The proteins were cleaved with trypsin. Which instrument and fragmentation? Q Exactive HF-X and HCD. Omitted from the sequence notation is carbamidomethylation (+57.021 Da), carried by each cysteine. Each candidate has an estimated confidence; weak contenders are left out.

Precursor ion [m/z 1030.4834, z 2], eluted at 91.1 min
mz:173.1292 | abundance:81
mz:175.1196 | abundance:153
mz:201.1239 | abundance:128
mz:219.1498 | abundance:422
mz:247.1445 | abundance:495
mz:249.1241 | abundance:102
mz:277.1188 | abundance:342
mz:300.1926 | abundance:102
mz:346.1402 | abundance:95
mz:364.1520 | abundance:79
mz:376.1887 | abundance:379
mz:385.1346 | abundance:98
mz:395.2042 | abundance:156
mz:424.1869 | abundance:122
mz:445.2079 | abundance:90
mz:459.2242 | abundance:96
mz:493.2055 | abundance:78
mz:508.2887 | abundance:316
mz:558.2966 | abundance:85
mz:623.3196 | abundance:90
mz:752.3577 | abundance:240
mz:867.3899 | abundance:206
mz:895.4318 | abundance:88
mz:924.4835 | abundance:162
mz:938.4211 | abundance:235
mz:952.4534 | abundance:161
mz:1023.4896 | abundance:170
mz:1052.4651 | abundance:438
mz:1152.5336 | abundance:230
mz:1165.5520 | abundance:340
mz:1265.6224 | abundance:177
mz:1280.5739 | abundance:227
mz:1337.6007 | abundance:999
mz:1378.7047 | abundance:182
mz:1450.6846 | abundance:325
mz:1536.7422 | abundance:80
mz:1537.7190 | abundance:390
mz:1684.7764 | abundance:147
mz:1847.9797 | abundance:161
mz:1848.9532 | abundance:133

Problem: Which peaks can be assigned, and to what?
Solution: 175.1196 [y1+ +R] | 395.2042 [y3+ +GY] | 508.2887 [y4+ +L] | 623.3196 [y5+ +D] | 752.3577 [y6+ +E] | 867.3899 [y7+ +D] | 938.4211 [y8+ +A] | 1052.4651 [y9+ +N] | 1165.5520 [y10+ +L] | 1280.5739 [y11+ +D] | 1337.6007 [y12+ +G] | 1450.6846 [y13+ +L] | 1537.7190 [y14+ +S] | 1684.7764 [y15+ +F] | 247.1445 [b2+ +VF] | 376.1887 [b3+ +E] | 895.4318 [b8+] | 219.1498 [a2+] | 173.1292 [internal-SL-CO] | 201.1239 [internal-SL] | 249.1241 [internal-FE-CO] | 277.1188 [internal-FE] | 346.1402 [internal-EFS-H2O] | 364.1520 [internal-EFS] | 424.1869 [internal-FEF]

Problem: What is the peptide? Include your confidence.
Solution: VFEFSLGDLNADEDLGYR [0.99]
Probable co-eluting peptide: EGESIQAALDAASPGTTILIEAGTYHEAFK, 3+, precursor 1030.85. Ions: 952.4534 [y8+] | 1023.4896 [y9+] | 1152.5336 [y10+] | 1265.6224 [y11+] | 1378.7047 [y12+]